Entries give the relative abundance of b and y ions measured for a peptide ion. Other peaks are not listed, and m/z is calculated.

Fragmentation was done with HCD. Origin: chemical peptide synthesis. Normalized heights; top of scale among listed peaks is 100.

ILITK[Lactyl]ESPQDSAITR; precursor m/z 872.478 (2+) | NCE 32
175.119  13% "y1"
227.175  100% "b2"
276.167  18% "y2"
340.259  9% "b3"
389.251  7% "y3"
441.307  11% "b4"
444.233  1% "y8(2+)"
460.288  4% "y4"
487.749  4% "y9(2+)"
547.320  28% "y5"
552.270  1% "y10(2+)"
599.322  3% "b10(2+)"
641.423  5% "b5"
652.328  7% "y11(2+)"
662.347  9% "y6"
702.852  7% "y12(2+)"
759.394  3% "y13(2+)"
770.466  3% "b6"
790.405  3% "y7"
857.498  3% "b7"
887.458  77% "y8"
954.551  1% "b8"
974.490  90% "y9"
1103.533  67% "y10"
1197.636  1% "b10"
1284.668  1% "b11"
1303.649  23% "y11"
1404.697  50% "y12"
1517.781  9% "y13"

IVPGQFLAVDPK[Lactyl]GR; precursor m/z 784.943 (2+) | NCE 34
175.119  12% "y1"
213.160  4% "b2"
232.140  3% "y2"
432.257  2% "y3"
529.309  100% "y4"
644.336  20% "y5"
678.867  17% "y12(2+)"
743.405  22% "y6"
814.442  56% "y7"
927.526  38% "y8"
1074.594  30% "y9"
1202.653  5% "y10"
1259.674  11% "y11"
1356.727  18% "y12"

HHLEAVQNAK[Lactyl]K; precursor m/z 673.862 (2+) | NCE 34
147.113  12% "y1"
275.125  100% "b2"
347.229  49% "y2"
388.209  11% "b3"
418.266  17% "y3"
465.233  5% "b8(2+)"
517.252  10% "b4"
532.309  15% "y4"
588.289  11% "b5"
605.333  64% "y10(2+)"
660.367  15% "y5"
687.357  18% "b6"
759.436  11% "y6"
815.416  13% "b7"
830.473  16% "y7"
929.459  12% "b8"
959.516  42% "y8"
1000.496  28% "b9"
1072.600  84% "y9"
1200.612  7% "b10"
1209.659  17% "y10"

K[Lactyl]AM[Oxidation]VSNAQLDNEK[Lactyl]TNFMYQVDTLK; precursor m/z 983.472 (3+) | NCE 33
147.113  66% "y1"
260.197  26% "y2"
272.160  44% "b2"
361.245  46% "y3"
395.692  17% "b7(2+)"
419.196  100% "b3"
476.271  67% "y4"
518.264  54% "b4"
575.340  43% "y5"
605.296  15% "b5"
695.319  17% "b12(2+)"
703.398  59% "y6"
719.339  22% "b6"
790.376  47% "b7"
866.462  88% "y7"
918.435  35% "b8"
997.502  79% "y8"
1144.571  59% "y9"
1146.546  25% "b10"
1258.614  52% "y10"
1260.589  31% "b11"
1359.661  90% "y11"
1389.631  27% "b12"
1559.777  30% "y12"

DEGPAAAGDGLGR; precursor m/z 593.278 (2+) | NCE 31
175.119  100% "y1"
232.140  2% "y2"
245.077  34% "b2"
302.098  9% "b3"
323.169  4% "y7(2+)"
345.224  10% "y3"
394.206  14% "y9(2+)"
399.151  1% "b4"
402.246  8% "y4"
442.733  16% "y10(2+)"
470.188  2% "b5"
517.273  3% "y5"
574.294  21% "y6"
612.262  1% "b7"
645.331  28% "y7"
669.284  1% "b8"
716.369  45% "y8"
787.406  10% "y9"
884.458  7% "y10"
941.480  5% "y11"

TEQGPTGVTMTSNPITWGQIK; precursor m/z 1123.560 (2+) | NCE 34
231.098  23% "b2"
260.197  18% "y2"
359.156  21% "b3"
445.277  87% "y4"
631.356  57% "y5"
732.404  99% "y6"
942.541  100% "y8"
1056.584  24% "y9"
1143.616  30% "y10"
1244.663  29% "y11"
1476.752  97% "y13"

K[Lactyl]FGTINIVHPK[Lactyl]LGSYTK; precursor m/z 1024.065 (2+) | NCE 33
147.113  30% "y1"
248.160  14% "y2"
348.192  37% "b2"
405.213  24% "b3"
506.261  14% "b4"
555.277  13% "y5"
668.361  18% "y6"
965.530  100% "y8"
1102.589  33% "y9"
1201.658  22% "y10"
1428.785  17% "y12"

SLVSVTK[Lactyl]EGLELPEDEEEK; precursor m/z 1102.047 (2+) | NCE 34
147.113  11% "y1"
201.123  33% "b2"
276.155  8% "y2"
300.192  10% "b3"
387.224  9% "b4"
534.241  11% "y4"
649.268  9% "y5"
875.363  100% "y7"
988.447  21% "y8"
1117.490  9% "y9"
1230.574  7% "y10"
1287.595  37% "y11"
1416.638  11% "y12"
1616.754  8% "y13"
1717.801  10% "y14"